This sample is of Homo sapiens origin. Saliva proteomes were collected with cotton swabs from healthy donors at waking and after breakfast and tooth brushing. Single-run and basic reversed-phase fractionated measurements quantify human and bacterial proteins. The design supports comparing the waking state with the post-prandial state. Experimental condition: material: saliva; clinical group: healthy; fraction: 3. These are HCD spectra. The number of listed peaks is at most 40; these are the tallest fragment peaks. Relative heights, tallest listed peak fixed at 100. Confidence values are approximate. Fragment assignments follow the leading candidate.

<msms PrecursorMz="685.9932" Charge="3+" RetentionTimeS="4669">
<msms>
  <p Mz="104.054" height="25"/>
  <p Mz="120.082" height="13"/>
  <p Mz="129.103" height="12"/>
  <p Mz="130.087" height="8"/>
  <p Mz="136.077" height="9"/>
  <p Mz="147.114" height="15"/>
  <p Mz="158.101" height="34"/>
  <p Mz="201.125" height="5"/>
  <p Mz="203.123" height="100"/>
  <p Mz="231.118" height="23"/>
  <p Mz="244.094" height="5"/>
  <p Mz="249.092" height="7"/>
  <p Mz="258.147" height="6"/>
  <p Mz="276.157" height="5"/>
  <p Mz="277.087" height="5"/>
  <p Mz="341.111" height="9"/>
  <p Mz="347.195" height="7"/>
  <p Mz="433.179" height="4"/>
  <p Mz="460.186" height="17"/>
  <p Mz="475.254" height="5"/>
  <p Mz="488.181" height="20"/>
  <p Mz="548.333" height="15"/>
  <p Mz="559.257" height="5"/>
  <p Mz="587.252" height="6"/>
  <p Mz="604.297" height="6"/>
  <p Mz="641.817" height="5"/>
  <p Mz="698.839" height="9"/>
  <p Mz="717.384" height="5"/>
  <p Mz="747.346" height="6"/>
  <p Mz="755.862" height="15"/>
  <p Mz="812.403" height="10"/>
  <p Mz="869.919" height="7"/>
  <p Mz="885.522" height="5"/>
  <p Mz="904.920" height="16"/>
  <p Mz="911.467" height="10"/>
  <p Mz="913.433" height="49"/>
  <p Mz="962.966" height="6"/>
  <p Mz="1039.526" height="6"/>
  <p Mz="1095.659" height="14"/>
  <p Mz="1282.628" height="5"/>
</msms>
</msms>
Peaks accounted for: 911.467 -> y8; 1039.526 -> y9; 1282.628 -> y11; 641.817 -> y11++; 698.839 -> y12++; 755.862 -> y13++; 812.403 -> y14++; 869.919 -> y15++; 913.433 -> y16++; 962.966 -> y17++; 231.118 -> b2; 433.179 -> b4; 604.297 -> y10-H2O++; 747.346 -> y13-NH3++; 904.920 -> y16-NH3++; 203.123 -> a2; 258.147 -> internal EK; 104.054 -> imm M
Sequence: MVSDINNGWQHLEQAEKG 0.99
Modifications: none
Calculated mass: 2054.9480 Da
Precursor mass error: +4.8 ppm
Intensity explained: 58%
Source protein: Alpha-actinin-4 (ACTN4, O43707)
Protein's organism: Homo sapiens
Observed mass: 2054.958 Da
Residues the ladder does not order: G8-W9, H11-G18